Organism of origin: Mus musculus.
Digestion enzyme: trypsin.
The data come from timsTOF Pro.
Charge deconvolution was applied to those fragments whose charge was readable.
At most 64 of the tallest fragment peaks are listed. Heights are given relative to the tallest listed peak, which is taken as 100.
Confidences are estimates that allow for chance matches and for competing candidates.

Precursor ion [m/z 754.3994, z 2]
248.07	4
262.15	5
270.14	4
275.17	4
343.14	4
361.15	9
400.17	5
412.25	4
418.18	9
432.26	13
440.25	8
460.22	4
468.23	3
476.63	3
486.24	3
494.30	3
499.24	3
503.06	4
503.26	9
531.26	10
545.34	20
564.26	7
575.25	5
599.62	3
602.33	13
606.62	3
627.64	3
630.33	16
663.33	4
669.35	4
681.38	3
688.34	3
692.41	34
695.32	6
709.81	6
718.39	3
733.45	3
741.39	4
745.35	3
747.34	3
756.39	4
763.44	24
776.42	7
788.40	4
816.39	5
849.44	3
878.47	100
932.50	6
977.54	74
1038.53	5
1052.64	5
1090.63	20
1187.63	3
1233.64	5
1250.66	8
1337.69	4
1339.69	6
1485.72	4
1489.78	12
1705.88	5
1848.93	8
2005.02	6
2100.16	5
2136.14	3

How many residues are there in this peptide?
A total of 14 residues.

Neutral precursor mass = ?
Computed: 1506.784 Da. Method: (m/z − 1.00728) × 2.

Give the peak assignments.
  262.15 y2
  343.14 ISC(cam)-H2O internal
  361.15 ISC(cam) internal
  400.17 b4-H2O
  418.18 b4
  432.26 y4
  503.26 a5
  531.26 b5
  545.34 y5
  602.33 a6
  630.33 b6
  669.35 y12^2
  692.41 y6
  745.35 b7
  763.44 y7
  788.40 a8
  816.39 b8
  878.47 y8
  977.54 y9
  1090.63 y10
  1250.66 y11
  1337.69 y12

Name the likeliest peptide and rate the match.
GISC(cam)LVDAFLGISR 0.99

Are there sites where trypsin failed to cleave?
No, none.